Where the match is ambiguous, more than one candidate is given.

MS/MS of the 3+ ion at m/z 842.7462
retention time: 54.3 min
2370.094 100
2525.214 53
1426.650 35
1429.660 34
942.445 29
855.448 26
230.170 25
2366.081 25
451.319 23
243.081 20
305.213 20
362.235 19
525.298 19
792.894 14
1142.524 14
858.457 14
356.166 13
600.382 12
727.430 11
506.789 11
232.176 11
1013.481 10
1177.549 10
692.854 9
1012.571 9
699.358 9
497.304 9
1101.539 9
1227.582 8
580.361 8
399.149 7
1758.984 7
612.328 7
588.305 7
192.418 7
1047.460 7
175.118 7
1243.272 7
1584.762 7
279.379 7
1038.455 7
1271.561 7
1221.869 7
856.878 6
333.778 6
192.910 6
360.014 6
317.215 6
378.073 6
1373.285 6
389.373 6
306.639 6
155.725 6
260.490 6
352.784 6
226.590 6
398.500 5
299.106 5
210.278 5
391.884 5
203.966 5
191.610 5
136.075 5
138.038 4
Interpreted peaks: {"y1": 451.32, "y2": 580.36, "y3": 727.43, "y5": 1012.57, "y5 2+": 506.79, "y8 2+": 692.85, "y10": 1584.76, "y10 2+": 792.89, "b1": 362.24, "b2": 525.30, "b3": 612.33, "b4": 699.36, "b6": 942.45, "b7": 1013.48, "b8": 1142.52, "b9": 1271.56, "b15 2+": 1038.46, "a2": 497.30, "immonium Y": 136.08, "whole tag": 305.21}
Sequence: [+304.2071]-GYSSQDAEEQDREFEK[+304.2071] (confident)
Formula: C95[13C]14H166N24[15N]4O40
Intensity explained: 30%
Cleavages seen: 12 of 15
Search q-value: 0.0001
Taxon: Mus musculus
Order not shown by the fragments: Q5-D6, Q10-D11, R12-E13

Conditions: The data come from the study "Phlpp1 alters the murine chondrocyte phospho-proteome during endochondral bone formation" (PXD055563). The sample comes from Mus musculus. Proteins were subjected to digestion with trypsin. Tandem mass spectra were obtained on Orbitrap Fusion Lumos.